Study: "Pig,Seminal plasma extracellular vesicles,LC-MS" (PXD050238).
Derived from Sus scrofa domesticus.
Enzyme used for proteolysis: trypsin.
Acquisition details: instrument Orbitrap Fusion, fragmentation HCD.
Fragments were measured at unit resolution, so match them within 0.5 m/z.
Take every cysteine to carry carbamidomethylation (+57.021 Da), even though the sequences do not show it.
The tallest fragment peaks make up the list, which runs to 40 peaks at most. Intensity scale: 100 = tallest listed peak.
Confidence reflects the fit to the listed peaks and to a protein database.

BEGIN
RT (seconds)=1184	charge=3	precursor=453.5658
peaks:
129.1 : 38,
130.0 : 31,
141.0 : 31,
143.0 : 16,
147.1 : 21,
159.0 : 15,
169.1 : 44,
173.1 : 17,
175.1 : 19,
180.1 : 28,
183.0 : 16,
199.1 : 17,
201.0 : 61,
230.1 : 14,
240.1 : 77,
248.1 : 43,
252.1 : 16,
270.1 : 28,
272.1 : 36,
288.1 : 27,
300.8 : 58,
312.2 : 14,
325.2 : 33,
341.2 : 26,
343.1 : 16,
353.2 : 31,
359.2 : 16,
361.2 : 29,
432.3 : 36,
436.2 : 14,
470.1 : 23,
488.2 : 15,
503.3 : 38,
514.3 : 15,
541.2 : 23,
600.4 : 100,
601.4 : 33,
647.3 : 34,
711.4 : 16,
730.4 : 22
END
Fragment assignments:
147.1	y1 +K
248.1	y2 +T
361.2	y3 +L
432.3	y4 +A
503.3	y5 +A
252.1	y5(2+)
600.4	y6 +P
300.8	y6(2+)
436.2	y9(2+) +AAE
159.0	b2 +AS
288.1	b3 +E
359.2	b4 +A
488.2	b5 +E
129.1	y1-H2O
230.1	y2-H2O
711.4	y7-H2O
141.0	b2-H2O
270.1	b3-H2O
341.2	b4-H2O
470.1	b5-H2O
541.2	b6-H2O
601.4	y6 M+1
Proposed peptide: ASEAEAAEPAALTK - 0.99
Calculated mass: 1357.6725 Da
Precursor mass error: +2.2 ppm
Bond coverage: 10 of 13
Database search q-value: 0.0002
Species: Sus scrofa
Measured neutral mass: 1357.676 Da
Residues whose order the peaks leave open: A1-S2, A6-E8